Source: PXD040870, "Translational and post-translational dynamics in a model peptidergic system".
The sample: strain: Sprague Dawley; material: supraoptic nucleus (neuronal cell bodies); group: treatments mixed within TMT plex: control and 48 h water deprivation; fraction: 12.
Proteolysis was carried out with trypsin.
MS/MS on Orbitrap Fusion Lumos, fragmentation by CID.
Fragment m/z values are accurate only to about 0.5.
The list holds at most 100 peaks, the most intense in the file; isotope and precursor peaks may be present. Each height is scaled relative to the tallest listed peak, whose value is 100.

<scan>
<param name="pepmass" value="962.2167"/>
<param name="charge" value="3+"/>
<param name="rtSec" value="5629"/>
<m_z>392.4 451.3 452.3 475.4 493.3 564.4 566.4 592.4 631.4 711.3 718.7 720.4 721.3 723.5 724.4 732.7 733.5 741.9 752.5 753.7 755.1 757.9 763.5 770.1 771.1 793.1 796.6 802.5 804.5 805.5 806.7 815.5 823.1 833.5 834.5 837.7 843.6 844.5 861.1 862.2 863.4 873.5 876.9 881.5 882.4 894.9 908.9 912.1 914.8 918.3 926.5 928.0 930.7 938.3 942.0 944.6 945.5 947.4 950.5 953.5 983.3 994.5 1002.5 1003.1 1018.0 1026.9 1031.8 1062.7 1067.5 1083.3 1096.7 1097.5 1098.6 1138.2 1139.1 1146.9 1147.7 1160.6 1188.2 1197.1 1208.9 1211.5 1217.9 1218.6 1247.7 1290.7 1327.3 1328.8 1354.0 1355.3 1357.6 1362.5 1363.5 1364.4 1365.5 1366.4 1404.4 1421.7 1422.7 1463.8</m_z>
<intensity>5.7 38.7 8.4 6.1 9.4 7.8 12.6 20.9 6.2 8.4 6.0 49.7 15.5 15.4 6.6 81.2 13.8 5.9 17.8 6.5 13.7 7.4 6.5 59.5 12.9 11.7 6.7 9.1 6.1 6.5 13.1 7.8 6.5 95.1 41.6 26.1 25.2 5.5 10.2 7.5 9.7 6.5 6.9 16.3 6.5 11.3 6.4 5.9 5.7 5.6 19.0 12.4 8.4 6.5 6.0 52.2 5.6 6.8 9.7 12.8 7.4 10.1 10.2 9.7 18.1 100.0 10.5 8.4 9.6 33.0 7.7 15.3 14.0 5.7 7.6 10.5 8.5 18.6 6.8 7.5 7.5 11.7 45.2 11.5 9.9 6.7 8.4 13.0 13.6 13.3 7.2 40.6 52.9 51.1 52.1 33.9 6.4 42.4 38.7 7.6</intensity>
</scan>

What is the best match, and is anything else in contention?
1) (tmtpro)-STVQLPTK(tmtpro)PLNSEEWDK(tmtpro) - 99%

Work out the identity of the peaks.
- y12^2, 1026.9
- b5, 833.5
- b8^2, 732.7
- b4, 720.4
- b16^2, 1217.9
- y9, 1421.7
- b5 isotope, 834.5
- y1, 451.3
- y9 isotope, 1422.7
- y13^2, 1083.3
- b10^2, 837.7
- b3, 592.4
- b15^2, 1160.6
- y3, 752.5
- y4, 881.5
- b4 isotope, 721.3
- b8-18^2, 723.5
- y6, 1097.5
- y2, 566.4
- y7, 1211.5
- b11^2, 894.9
- b13^2, 1002.5
- b14^2, 1067.5
- b2, 493.3
- y1 isotope, 452.3
- b6, 930.7
- y9^2, 711.3
- b5-18, 815.5
- a3, 564.4
- b8, 1463.8
- y3 isotope, 753.7
- b12^2, 938.3
- y4 isotope, 882.4
- a5, 805.5
- b1, 392.4
- y14-18^2, 1138.2

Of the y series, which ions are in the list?
y1, y2, y3, y4, y6, y7, y9, y12 and y13.